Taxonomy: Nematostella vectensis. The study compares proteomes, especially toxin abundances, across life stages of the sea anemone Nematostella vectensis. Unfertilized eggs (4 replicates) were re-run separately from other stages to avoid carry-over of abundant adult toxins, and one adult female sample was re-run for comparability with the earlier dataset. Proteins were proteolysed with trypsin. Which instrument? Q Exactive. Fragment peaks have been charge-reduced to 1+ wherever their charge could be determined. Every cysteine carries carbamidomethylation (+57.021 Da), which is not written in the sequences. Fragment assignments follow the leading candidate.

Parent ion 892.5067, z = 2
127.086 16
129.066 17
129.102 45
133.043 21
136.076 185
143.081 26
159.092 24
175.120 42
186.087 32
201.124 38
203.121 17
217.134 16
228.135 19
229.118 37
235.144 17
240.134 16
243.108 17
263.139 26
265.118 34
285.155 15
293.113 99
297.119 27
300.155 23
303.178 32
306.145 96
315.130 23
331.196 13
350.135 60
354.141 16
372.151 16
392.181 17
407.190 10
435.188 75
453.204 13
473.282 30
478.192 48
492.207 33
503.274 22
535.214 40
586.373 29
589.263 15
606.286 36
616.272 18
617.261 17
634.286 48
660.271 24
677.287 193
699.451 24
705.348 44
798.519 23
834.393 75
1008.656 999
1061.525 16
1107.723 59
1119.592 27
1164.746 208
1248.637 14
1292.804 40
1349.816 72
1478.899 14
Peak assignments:
129.066 int. AG
136.076 immonium Y
143.081 b1
175.120 y1
186.087 int. GQ
228.135 int. VAG
243.108 int. GQG
265.118 int. YE-CO
285.155 int. QGV
293.113 int. YE
297.119 int. EGQ-H2O
303.178 y3
306.145 b2
315.130 int. EGQ
350.135 int. YEG
372.151 int. EGQG
407.190 a3
435.188 b3
473.282 y5
478.192 int. YEGQ
492.207 b4
586.373 y6
677.287 b6
699.451 y7
798.519 y8
1008.656 y10
1107.723 y11
1164.746 y12
1292.804 y13
1349.816 y14
Peptide: [Carbamyl]-VYEGQGVPIVIIAVAGR
Confidence in the match: 0.90
Modifications: carbamylation on the N-terminus; Mass error: -0.2 ppm; Explained intensity: 77%; Bonds covered: 13 of 16; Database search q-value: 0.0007; Organism: Nematostella vectensis; Precursor neutral mass: 1782.999 Da